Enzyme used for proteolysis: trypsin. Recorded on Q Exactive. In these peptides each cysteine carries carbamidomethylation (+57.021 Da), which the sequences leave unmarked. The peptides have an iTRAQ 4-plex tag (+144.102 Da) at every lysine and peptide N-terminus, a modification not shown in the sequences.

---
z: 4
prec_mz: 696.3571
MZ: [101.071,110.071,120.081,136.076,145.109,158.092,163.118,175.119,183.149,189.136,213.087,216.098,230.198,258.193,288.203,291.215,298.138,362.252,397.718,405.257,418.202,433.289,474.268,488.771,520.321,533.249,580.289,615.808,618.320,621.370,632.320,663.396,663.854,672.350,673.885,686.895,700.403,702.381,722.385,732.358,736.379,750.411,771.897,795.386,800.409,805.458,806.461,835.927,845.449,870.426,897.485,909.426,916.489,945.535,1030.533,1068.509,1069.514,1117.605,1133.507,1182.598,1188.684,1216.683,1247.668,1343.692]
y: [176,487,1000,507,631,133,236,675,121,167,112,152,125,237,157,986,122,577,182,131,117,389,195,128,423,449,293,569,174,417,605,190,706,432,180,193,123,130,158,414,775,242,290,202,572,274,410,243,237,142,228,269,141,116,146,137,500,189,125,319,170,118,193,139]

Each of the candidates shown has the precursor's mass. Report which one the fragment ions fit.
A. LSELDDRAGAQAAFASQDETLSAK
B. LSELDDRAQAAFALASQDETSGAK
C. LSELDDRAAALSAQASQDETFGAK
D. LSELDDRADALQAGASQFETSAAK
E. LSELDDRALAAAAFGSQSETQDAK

D, peptide LSELDDRADALQAGASQFETSAAK.

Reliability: 99%
Annotation: 120.081 (Imm-F), 291.215 (y1), 736.379 (b12^2+), 145.109 (cleaved tag), 362.252 (y2), 800.409 (b14^2+), 615.808 (b10^2+), 672.350 (b11^2+), 520.321 (y4), 621.370 (y5), 433.289 (y3), 580.289 (b9^2+), 771.897 (b13^2+), 835.927 (b15^2+), 750.411 (y6), 258.193 (b1), 897.485 (y7), 474.268 (b3), 101.071 (Imm-Q), 216.098 (SQ internal), 1343.692 (b11), 702.381 (b5), 230.198 (a1)